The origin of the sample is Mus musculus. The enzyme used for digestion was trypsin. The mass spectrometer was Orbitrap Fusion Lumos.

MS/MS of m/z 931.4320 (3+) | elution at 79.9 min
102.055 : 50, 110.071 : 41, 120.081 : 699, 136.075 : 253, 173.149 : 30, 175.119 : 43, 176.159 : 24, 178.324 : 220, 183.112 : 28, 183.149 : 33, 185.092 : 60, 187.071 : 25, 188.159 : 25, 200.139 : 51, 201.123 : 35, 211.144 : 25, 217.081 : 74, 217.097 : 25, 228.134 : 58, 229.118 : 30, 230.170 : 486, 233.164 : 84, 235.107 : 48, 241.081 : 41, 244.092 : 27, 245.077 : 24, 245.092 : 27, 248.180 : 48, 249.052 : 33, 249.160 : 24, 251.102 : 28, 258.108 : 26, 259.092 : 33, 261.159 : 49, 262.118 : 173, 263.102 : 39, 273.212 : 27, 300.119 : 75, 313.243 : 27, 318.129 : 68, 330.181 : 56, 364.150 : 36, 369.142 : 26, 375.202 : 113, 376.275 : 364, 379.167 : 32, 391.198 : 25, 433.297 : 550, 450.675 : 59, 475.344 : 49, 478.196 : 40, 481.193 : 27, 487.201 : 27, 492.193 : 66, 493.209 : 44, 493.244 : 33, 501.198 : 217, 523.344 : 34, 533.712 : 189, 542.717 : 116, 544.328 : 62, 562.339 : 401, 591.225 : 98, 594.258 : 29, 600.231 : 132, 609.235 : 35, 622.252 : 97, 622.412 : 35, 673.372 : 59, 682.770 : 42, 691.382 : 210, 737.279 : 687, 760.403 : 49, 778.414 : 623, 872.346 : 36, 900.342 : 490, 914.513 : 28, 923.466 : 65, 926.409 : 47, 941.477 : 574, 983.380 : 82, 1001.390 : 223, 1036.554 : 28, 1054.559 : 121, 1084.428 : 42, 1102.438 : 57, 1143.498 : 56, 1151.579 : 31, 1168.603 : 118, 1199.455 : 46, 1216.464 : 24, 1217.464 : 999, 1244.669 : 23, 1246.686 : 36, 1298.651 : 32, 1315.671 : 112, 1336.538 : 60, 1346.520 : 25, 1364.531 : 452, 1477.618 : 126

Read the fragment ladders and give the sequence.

A precursor at m/z 931.4320 with charge 3+ means a neutral mass of 2791.274 Da.

In the y series, reading runs from the C-terminus and begins at water plus a proton (19.018):
y1 376.275: +357.257 = K(+229.16)
y2 433.297: +57.022 = G
y3 562.339: +129.042 = E
y4 691.382: +129.043 = E
y5 778.414: +87.032 = S
y6 941.477: +163.063 = Y
y7 1054.559: +113.082 = L/I
y8 1168.603: +114.044 = N
y9 1315.671: +147.068 = F
Last y ion to MH+: 1476.61 = a stretch that the mass alone does not identify

For the b series, read from the N-terminus and start from a proton (1.007):
b1 379.167: +378.160 = C(+45.99) with the terminal +229.16
b2 493.209: +114.042 = N
b3 622.252: +129.043 = E
b4 737.279: +115.027 = maybe D
b5 900.342: +163.063 = Y
b6 1001.390: +101.048 = T
b7 1102.438: +101.048 = T
b8 1217.464: +115.026 = D
b9 1364.531: +147.067 = F
b10 1477.618: +113.087 = L/I

These steps get as far as (tmt)-C(mmts)NE[115.027 Da]YTTDFLFNLYSEEGK(tmt), leaving the gaps open. L = Leu or Ile.

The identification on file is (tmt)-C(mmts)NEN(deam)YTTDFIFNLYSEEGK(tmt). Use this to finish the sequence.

- N(deam): calculated 115.027, observed 115.027
Total: 2791.276 Da calculated, 2791.274 Da from the precursor.

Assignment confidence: 99%
Peak assignments: 1217.46 b(8), 120.08 imm(F), 737.28 b(4), 778.41 y(5), 941.48 y(6), 433.30 y(2), 900.34 b(5), 230.17 tag ion, 1364.53 b(9), 562.34 y(3), 376.28 y(1), 136.08 imm(Y), 1001.39 b(6), 691.38 y(4), 262.12 int(FN), 1477.62 b(10), 1054.56 y(7), 1168.60 y(8), 375.20 int(IFN), 1315.67 y(9), 622.25 b(3), 233.16 int(FI-CO), 983.38 b(6)-H2O, 300.12 int(TTD-H2O), 217.08 int(TD), 318.13 int(TTD), 923.47 y(6)-H2O, 544.33 y(3)-H2O, 1336.54 a(9), 673.37 y(4)-H2O, 228.13 int(NL), 1102.44 b(7), 200.14 int(NL-CO), 102.06 imm(E), 760.40 y(5)-H2O, 261.16 int(FI), 235.11 int(DF-CO), 1199.46 b(8)-H2O, 493.21 b(2), 1084.43 b(7)-H2O, 241.08 int(EE-H2O), 263.10 int(DF), 364.15 int(TDF), 872.35 a(5), 259.09 int(EE), 1298.65 y(9)-NH3, 379.17 b(1), 1151.58 y(8)-NH3, 594.26 a(3), 1036.55 y(7)-H2O, 251.10 int(YS), 244.09 int(NE), 481.19 int(N(deam)YTT), 391.20 int(NLY), 1346.52 b(9)-H2O, 187.07 int(EG), 245.08 int(EN(deam))